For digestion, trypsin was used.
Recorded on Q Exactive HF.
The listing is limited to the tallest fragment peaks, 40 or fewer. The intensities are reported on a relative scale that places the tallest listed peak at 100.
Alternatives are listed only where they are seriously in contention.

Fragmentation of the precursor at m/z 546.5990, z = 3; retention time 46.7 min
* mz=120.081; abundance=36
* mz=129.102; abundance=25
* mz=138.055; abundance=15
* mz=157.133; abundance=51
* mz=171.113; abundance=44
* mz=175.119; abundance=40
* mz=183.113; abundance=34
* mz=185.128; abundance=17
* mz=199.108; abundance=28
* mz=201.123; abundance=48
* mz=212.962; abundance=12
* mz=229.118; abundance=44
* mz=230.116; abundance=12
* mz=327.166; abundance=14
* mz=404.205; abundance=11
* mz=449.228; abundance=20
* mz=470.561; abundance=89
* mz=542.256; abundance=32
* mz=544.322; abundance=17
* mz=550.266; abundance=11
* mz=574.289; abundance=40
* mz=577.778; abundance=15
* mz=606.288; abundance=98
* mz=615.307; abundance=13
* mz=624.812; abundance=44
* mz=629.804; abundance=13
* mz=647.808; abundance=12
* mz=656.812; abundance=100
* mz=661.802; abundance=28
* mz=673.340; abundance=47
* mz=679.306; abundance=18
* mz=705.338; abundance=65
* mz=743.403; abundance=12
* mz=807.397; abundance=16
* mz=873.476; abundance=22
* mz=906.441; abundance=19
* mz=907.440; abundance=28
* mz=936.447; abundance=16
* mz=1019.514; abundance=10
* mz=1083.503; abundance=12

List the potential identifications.
LDPTGAFEKEM(ox)IDR [0.99]

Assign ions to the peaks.
175.119 → y1
550.266 → y4
679.306 → y5
807.397 → y6
404.205 → y6²⁺
936.447 → y7
1083.503 → y8
542.256 → y8²⁺
577.778 → y9²⁺
606.288 → y10²⁺
656.812 → y11²⁺
705.338 → y12²⁺
470.561 → y12³⁺
229.118 → b2
615.307 → y5-CH4SO
743.403 → y6-CH4SO
1019.514 → y8-CH4SO
574.289 → y10-CH4SO²⁺
624.812 → y11-CH4SO²⁺
647.808 → y11-H2O²⁺
673.340 → y12-CH4SO²⁺
201.123 → a2
171.113 → int PT-CO
199.108 → int PT
327.166 → int PTGA
120.081 → imm F